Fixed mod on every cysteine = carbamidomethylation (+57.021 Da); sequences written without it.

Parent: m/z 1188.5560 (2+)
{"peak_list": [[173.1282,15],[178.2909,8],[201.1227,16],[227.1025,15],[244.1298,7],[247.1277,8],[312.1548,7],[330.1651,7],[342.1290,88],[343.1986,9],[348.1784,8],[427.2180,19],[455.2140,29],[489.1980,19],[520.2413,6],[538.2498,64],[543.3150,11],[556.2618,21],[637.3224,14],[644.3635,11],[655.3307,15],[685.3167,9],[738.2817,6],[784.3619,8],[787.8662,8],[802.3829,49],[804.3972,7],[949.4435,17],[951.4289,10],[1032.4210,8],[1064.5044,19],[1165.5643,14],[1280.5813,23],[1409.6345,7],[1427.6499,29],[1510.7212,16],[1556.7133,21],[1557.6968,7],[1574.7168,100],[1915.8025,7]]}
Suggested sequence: DKVSLTCM[+15.9949]ITDFFPEDITVE
Posterior probability: 99%
Calculated monoisotopic mass: 2375.0913 Da; Share of listed intensity explained: 80%; Bond coverage: 13 of 19; Cleavage: one end was not made by the enzyme; Residues whose order the peaks leave open: D1-K2, S4-L5, P14-I17, V19-E20
Annotation:
- y2, 247.13
- y3, 348.18
- y7, 802.38
- y8, 949.44
- b2, 244.13
- b3, 343.20
- b5, 543.32
- b6, 644.36
- b7, 804.40
- b8, 951.43
- b9, 1064.50
- b10, 1165.56
- b11, 1280.58
- b12, 1427.65
- b13, 1574.72
- b13^2+, 787.87
- y3-H2O, 330.17
- y7-H2O, 784.36
- b2-NH3, 227.10
- b12-H2O, 1409.63
- b13-CH4SO, 1510.72
- b13-H2O, 1556.71
- b13-NH3, 1557.70
- int(SL-CO), 173.13
- int(SL), 201.12
- int(PED), 342.13
- int(PEDI), 455.21
- int(FPED), 489.20
- int(PEDIT), 556.26
- int(PEDITV), 655.33

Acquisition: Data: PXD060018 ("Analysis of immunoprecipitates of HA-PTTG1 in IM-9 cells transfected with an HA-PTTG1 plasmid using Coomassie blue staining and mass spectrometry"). Sample origin: Homo sapiens. Sample conditions: strain: IM-9; material: cells; genotype: overexpression of HA-PTTG1; treatment: anti-HA immunoprecipitation (bait HA-PTTG1); extract: anti-HA agarose immunoprecipitate, SDS-PAGE gel bands. The proteins had been digested by trypsin. The instrument was LTQ Orbitrap, and the fragmentation method was HCD.